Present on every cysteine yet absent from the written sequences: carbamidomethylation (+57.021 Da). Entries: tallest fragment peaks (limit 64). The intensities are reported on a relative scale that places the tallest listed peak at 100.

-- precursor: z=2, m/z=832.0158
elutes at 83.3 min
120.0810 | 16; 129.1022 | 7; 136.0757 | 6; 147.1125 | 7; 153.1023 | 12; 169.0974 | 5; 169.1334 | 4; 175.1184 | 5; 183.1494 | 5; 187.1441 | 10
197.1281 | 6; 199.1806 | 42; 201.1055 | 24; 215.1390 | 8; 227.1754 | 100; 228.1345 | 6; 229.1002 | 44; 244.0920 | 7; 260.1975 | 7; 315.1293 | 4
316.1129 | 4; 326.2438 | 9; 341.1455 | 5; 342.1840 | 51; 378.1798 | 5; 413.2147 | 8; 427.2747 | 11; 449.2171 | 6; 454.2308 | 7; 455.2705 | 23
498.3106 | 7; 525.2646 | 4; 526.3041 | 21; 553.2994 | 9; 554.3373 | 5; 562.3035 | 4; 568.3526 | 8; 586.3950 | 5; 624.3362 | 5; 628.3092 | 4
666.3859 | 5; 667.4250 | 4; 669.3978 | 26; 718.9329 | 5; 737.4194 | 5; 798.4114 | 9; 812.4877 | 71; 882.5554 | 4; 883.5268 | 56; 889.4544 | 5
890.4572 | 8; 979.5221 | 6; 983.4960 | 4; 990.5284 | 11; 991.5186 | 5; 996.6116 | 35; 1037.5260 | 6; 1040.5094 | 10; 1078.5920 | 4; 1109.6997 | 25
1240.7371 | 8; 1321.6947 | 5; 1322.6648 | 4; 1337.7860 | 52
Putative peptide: ILVPMLLAPENLVLK [99%]
Mods: none; Molecular formula: C79H139N17O19S; Calculated mass: 1662.0154 Da; Mass error: +1.0 ppm; Bonds covered: 10 of 14; Source protein: GB1/RHD3-type G domain-containing protein (PSYICH_LOCUS4033, A0A9P0CLQ6); Organism: Psylliodes chrysocephalus; Measured neutral mass: 1662.017 Da
Marked peaks: [(129.1022, "y1-H2O"), (147.1125, "y1"), (169.0974, "internal AP"), (169.1334, "internal VP-CO"), (197.1281, "internal VP"), (199.1806, "a2"), (201.1055, "internal PM-CO"), (227.1754, "b2"), (228.1345, "internal NL"), (229.1002, "internal PM"), (244.0920, "internal EN"), (260.1975, "y2"), (326.2438, "b3"), (341.1455, "internal PEN"), (342.1840, "internal PML"), (454.2308, "internal PENL"), (455.2705, "internal PMLL"), (526.3041, "internal PMLLA"), (553.2994, "internal PENLV"), (554.3373, "b5"), (586.3950, "y5"), (666.3859, "internal PENLVL"), (667.4250, "b6"), (669.3978, "y12^2"), (718.9329, "y13^2"), (812.4877, "y7"), (883.5268, "y8"), (996.6116, "y9"), (1109.6997, "y10"), (1240.7371, "y11"), (1337.7860, "y12")]
Further peaks fit a co-eluting peptide: TLNDIDLIEINEAFGAQALACAK/3 at m/z 830.76, with b2 215.1390, y3 378.1798, y4 449.2171, y5 562.3035, y9 889.4544

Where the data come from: The sample originates from Psylliodes chrysocephalus. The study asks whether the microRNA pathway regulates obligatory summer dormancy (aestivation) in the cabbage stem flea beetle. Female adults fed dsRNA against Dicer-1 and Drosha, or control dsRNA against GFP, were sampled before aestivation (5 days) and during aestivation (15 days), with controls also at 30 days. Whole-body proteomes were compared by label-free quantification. Sample details: material: whole body, adult females (pool of 4). The proteins were cleaved with trypsin. Instrument: Q Exactive; fragmentation: HCD.